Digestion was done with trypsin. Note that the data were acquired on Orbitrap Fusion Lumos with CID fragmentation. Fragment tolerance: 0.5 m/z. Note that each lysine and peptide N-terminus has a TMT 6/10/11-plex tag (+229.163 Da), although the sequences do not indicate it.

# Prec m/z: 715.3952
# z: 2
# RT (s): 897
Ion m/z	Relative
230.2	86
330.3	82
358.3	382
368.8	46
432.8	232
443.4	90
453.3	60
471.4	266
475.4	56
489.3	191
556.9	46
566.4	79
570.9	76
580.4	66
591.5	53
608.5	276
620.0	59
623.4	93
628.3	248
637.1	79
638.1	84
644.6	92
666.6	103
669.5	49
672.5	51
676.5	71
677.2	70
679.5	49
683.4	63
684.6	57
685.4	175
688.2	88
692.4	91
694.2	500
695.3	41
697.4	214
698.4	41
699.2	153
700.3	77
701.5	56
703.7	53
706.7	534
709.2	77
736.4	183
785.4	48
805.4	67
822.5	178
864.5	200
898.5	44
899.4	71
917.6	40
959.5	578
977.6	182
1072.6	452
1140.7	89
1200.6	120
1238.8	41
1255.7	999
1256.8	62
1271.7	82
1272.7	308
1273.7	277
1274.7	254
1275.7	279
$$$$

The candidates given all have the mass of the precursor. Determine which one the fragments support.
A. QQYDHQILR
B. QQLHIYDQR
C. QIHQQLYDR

The answer is QIHQQLYDR, option C. b and y ions matched: 5 for A, 7 for B and 19 for C.

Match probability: 0.99
Fragment annotation: 330.3: a1, 358.3: b1, 368.8: b4(2+), 432.8: b5(2+), 443.4: a2, 471.4: b2, 566.4: y4, 570.9: b7(2+), 580.4: a3, 591.5: b3-NH3, 608.5: b3, 676.5: y5-H2O, 694.2: y5, 695.3: y5 iso1, 706.7: precursor-H2O(2+), 736.4: b4, 805.4: y6-NH3, 822.5: y6, 864.5: b5, 959.5: y7, 977.6: b6, 1072.6: y8, 1140.7: b7, 1238.8: b8-NH3, 1255.7: b8, 1256.8: b8 iso1